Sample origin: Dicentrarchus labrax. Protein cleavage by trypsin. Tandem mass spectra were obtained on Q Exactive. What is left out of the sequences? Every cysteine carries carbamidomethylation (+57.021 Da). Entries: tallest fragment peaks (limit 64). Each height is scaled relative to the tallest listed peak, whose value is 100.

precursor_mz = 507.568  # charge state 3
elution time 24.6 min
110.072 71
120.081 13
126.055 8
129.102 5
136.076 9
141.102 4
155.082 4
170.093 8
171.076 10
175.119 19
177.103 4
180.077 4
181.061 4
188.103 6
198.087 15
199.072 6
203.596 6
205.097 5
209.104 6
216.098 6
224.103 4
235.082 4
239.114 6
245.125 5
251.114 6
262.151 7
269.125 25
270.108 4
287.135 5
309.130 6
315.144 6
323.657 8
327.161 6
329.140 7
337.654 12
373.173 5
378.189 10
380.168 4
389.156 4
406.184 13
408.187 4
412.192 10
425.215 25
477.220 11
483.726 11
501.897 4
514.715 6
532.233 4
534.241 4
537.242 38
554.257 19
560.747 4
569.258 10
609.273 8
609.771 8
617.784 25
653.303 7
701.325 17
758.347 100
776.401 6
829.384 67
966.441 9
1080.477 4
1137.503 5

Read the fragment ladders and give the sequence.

Precursor m/z 507.568, charge 3+, neutral mass 1519.682 Da.

y series, C-terminal end first, starting from the mass of water plus a proton (19.018):
y1 175.119: +156.101 = R
y2 262.151: +87.032 = S
y3 425.215: +163.064 = Y
y4 554.257: +129.042 = E
y5 701.325: +147.068 = F
y6 758.347: +57.022 = G
y7 829.384: +71.037 = A
y8 966.441: +137.057 = H
y9 1080.477: +114.036 = N
y10 1137.503: +57.026 = G
End of the y ladder to MH+: 383.19 = an unassigned stretch

b ladder as read from the N-terminus, with a proton (1.007) as the base:
b2 216.098: +215.091 = a gap (could be N + T, or Q + S, in either order)
b3 287.135: +71.037 = A

Across the two ladders, b 287.135 to the complement of y 1137.503: 97.06 = P

Reading, N- to C-terminus: <215.091>APGNHAGFEYSR (unresolved stretches are given as masses).

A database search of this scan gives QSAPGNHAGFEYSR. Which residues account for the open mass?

Gap 215.091 -> QS (215.091)
Calculated mass 1519.680 Da; observed 1519.682 Da.

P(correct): 99%
Peak labels: 110.07: imm H | 120.08: imm F | 136.08: imm Y | 155.08: internal-PG | 175.12: y1 | 177.10: internal-GF-28 | 188.10: a2 | 198.09: b2-18 | 199.07: b2-17 | 205.10: internal-GF | 209.10: internal-HA | 216.10: b2 | 245.13: y2-17 | 262.15: y2 | 269.13: b3-18 | 270.11: b3-17 | 287.14: b3 | 309.13: internal-GNH | 337.65: b7-18(2+) | 373.17: b8-18(2+) | 380.17: internal-GNHA | 406.18: internal-PGNH | 408.19: y3-17 | 412.19: y11(3+) | 425.22: y3 | 477.22: internal-PGNHA | 483.73: y8(2+) | 501.90: parent-17(3+) | 532.23: y9-17(2+) | 534.24: internal-PGNHAG | 537.24: b6-18 | 554.26: y4 | 560.75: y10-17(2+) | 569.26: y10(2+) | 609.27: y11-17(2+) | 609.77: y11-17(2+) iso1 | 617.78: y11(2+) | 653.30: y12(2+) | 701.33: y5 | 758.35: y6 | 829.38: y7 | 966.44: y8 | 1080.48: y9 | 1137.50: y10